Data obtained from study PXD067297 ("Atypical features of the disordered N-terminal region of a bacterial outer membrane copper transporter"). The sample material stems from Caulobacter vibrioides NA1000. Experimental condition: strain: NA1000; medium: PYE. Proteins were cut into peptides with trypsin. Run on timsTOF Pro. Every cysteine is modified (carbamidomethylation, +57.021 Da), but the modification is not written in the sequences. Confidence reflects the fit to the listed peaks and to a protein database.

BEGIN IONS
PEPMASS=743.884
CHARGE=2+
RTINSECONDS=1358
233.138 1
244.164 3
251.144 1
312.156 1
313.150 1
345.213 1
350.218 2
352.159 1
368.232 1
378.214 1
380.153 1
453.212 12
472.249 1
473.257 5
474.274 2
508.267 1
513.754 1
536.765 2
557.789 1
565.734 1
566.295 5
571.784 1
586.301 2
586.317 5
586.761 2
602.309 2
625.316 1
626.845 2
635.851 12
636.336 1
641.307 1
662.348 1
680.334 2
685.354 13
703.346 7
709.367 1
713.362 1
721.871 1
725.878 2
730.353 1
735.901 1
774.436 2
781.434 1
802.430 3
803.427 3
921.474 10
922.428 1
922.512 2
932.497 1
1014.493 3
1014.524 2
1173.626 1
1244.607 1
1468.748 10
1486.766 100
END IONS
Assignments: 244.164 [y2 +PK], 345.213 [y3 +T], 685.354 [y7], 921.474 [y9 +HV], 586.317 [y11^2+ +HI], 635.851 [y12^2+ +V], 453.212 [b4], 566.295 [b5 +I], 703.346 [b6 +H], 802.430 [b7 +V], 1014.493 [b9 +PD], 571.784 [b11^2+ +GA], 626.845 [y12-H2O^2+], 1486.766 [parent], 312.156 [int VPD], 350.218 [int VHI]
Possible sequences:
1) TDVHIHVPDGATPK	firm, 99%
PTMs: none; Elemental formula: C65H103N19O21; Bond coverage: 9 of 13; Protein: Lon protease (lon, B8GX12); Taxon: Caulobacter vibrioides; Residues whose order the peaks leave open: T1-D2, P8-D9, G10-A11, P13-K14